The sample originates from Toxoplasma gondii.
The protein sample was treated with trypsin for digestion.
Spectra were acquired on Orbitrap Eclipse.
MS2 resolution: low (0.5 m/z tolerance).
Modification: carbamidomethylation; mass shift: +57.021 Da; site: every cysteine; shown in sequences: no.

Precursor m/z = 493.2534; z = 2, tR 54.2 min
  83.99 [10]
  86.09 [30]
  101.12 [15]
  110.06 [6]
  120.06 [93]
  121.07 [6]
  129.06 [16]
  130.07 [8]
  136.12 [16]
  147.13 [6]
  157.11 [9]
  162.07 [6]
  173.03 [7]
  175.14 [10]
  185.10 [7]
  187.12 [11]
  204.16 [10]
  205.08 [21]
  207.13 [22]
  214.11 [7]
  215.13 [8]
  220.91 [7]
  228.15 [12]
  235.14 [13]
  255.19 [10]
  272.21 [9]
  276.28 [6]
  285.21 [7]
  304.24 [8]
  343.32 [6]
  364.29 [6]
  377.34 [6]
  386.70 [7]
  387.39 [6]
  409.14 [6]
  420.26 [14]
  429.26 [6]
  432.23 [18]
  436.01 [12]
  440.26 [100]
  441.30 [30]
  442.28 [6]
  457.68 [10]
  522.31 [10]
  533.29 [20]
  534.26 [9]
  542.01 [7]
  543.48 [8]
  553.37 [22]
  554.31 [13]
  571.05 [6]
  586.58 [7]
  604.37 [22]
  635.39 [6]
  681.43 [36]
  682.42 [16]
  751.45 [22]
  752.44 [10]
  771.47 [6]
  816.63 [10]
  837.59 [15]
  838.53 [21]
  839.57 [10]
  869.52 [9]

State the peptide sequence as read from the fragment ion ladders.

The precursor is at m/z 493.2534, its charge is 2+, and its neutral mass is 984.492 Da.

Here is the y series, read from the C-terminus and starting from water plus a proton (19.018):
y1 147.13: +128.11 = K/Q
y2 204.16: +57.03 = G
y4 420.26: +216.10 = a gap that may be D + T, or E + S (this step gives no order)
y5 533.29: +113.03 = L/I
y6 604.37: +71.08 = A
y7 751.45: +147.08 = F
y8 838.53: +87.08 = S
What is left from the last y ion to MH+: 146.97 = F

The steps fix FSFAL(216.10 Da)G(K/Q), where a mass stands for residues that they leave open. Read L as L or I.

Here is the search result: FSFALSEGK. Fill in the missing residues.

216.10: SE, 216.075 by calculation
Calculated mass 984.492 Da; observed 984.492 Da.

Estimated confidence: very high
Identified fragments:
86.09,imm(L/I)
604.37,y(6)
207.13,a(2)
751.45,y(7)
838.53,y(8)
533.29,y(5)
129.06,y(1)-H2O
420.26,y(4)
235.14,b(2)
187.12,y(2)-NH3
839.57,y(8) iso1
204.16,y(2)
752.44,y(7) iso1
534.26,y(5) iso1
147.13,y(1)
364.29,b(3)-H2O
635.39,b(6)-H2O